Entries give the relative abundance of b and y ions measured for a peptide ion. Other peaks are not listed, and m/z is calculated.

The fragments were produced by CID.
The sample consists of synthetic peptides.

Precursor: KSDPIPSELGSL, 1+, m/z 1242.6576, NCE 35
* 518.282  10 (y5+)
* 541.298  140 (b5+)
* 638.351  20 (b6+)
* 702.367  999 (y7+)
* 725.383  30 (b7+)
* 815.451  20 (y8+)
* 854.425  160 (b8+)
* 912.504  659 (y9+)
* 967.509  250 (b9+)
* 1024.531  100 (b10+)
* 1027.531  90 (y10+)
* 1111.563  190 (b11+)
* 1114.563  70 (y11+)

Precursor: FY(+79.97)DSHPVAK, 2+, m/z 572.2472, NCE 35
* 218.150  150 (y2+)
* 317.218  40 (y3+)
* 391.105  330 (b2+)
* 414.271  999 (y4+)
* 463.676  80 (b7++)
* 499.194  380 (b8++)
* 506.132  330 (b3+)
* 551.330  130 (y5+)
* 593.164  60 (b4+)
* 638.362  310 (y6+)
* 730.223  619 (b5+)
* 753.389  619 (y7+)
* 827.276  20 (b6+)
* 926.344  360 (b7+)
* 996.419  80 (y8+)
* 997.382  340 (b8+)

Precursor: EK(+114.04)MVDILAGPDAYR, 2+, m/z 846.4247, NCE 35
* 338.182  40 (y2+)
* 372.188  70 (b2+)
* 409.219  110 (y3+)
* 472.250  40 (b7++)
* 488.267  80 (y9++)
* 503.228  200 (b3+)
* 507.768  30 (b8++)
* 524.246  20 (y4+)
* 536.279  30 (b9++)
* 545.780  30 (y10++)
* 584.805  160 (b10++)
* 595.314  20 (y11++)
* 602.297  70 (b4+)
* 621.299  200 (y5+)
* 642.319  50 (b11++)
* 660.834  60 (y12++)
* 678.321  999 (y6+)
* 717.324  160 (b5+)
* 749.358  579 (y7+)
* 759.369  40 (b13++)
* 781.903  170 (y13++)
* 830.408  120 (b6+)
* 862.442  500 (y8+)
* 943.492  160 (b7+)
* 975.526  270 (y9+)
* 1014.529  290 (b8+)
* 1071.550  90 (b9+)
* 1090.553  300 (y10+)
* 1168.603  20 (b10+)
* 1189.621  180 (y11+)
* 1283.630  40 (b11+)
* 1320.662  160 (y12+)
* 1354.667  10 (b12+)
* 1517.730  50 (b13+)

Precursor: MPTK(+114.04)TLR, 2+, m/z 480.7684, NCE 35
* 175.119  40 (y1+)
* 229.101  30 (b2+)
* 288.203  40 (y2+)
* 330.148  40 (b3+)
* 366.722  220 (y5++)
* 389.251  140 (y3+)
* 415.248  999 (y6++)
* 572.286  40 (b4+)
* 631.389  100 (y4+)
* 673.334  20 (b5+)
* 732.436  190 (y5+)
* 786.418  30 (b6+)
* 829.489  250 (y6+)

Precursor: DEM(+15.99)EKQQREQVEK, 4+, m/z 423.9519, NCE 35
* 147.113  10 (y1+)
* 245.077  70 (b2+)
* 316.666  20 (y5++)
* 348.853  20 (y8+++)
* 375.224  30 (y3+)
* 389.158  60 (b6++)
* 392.112  60 (b3+)
* 394.717  90 (y6++)
* 397.508  30 (b9+++)
* 434.565  70 (y10+++)
* 440.195  10 (b10+++)
* 458.746  70 (y7++)
* 483.577  999 (y11+++)
* 503.282  30 (y4+)
* 516.232  20 (b12+++)
* 521.155  100 (b4+)
* 522.775  90 (y8++)
* 526.591  80 (y12+++)
* 586.823  10 (y9++)
* 659.788  10 (b10++)
* 709.322  10 (b11++)

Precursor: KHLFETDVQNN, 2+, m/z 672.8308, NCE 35
* 247.104  100 (y2+)
* 266.161  50 (b2+)
* 328.182  10 (b5++)
* 375.162  130 (y3+)
* 378.706  20 (b6++)
* 379.245  150 (b3+)
* 436.219  10 (b7++)
* 474.231  110 (y4+)
* 485.753  40 (b8++)
* 526.314  200 (b4+)
* 549.783  270 (b9++)
* 589.258  130 (y5+)
* 606.804  799 (b10++)
* 608.783  90 (y10++)
* 655.356  999 (b5+)
* 690.305  70 (y6+)
* 756.404  140 (b6+)
* 819.348  130 (y7+)
* 871.431  280 (b7+)
* 966.416  140 (y8+)
* 970.499  519 (b8+)
* 1079.500  60 (y9+)
* 1098.558  480 (b9+)
* 1212.601  40 (b10+)
* 1216.559  40 (y10+)

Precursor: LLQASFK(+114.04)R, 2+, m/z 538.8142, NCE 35
* 175.119  100 (y1+)
* 227.175  120 (b2+)
* 326.182  20 (y4++)
* 355.234  140 (b3+)
* 417.257  999 (y2+)
* 425.730  609 (y6++)
* 426.271  140 (b4+)
* 451.758  30 (b7++)
* 482.272  400 (y7++)
* 513.303  80 (b5+)
* 564.325  210 (y3+)
* 651.357  400 (y4+)
* 660.372  40 (b6+)
* 722.394  559 (y5+)
* 850.453  370 (y6+)
* 902.509  90 (b7+)
* 963.537  20 (y7+)

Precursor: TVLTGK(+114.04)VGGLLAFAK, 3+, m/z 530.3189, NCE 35
* 201.123  70 (b2+)
* 314.207  20 (b3+)
* 365.218  10 (y3+)
* 407.245  10 (b7++)
* 415.255  10 (b4+)
* 436.255  30 (y4+)
* 464.267  20 (b9++)
* 520.809  10 (b10++)
* 549.340  30 (y5+)
* 587.851  40 (y11++)
* 612.869  20 (b12++)
* 638.375  80 (y12++)
* 686.403  50 (b13++)
* 694.917  999 (y13++)
* 719.445  20 (y7+)
* 776.466  50 (y8+)
* 875.535  10 (y9+)

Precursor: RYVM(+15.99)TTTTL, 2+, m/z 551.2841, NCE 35
* 233.150  476 (y2+)
* 334.197  143 (y3+)
* 419.240  95 (b3+)
* 435.245  95 (y4+)
* 485.737  476 (b8++)
* 536.293  95 (y5+)
* 566.276  190 (b4+)
* 667.323  143 (b5+)
* 683.328  95 (y6+)
* 768.371  476 (b6+)
* 869.419  999 (b7+)
* 970.466  333 (b8+)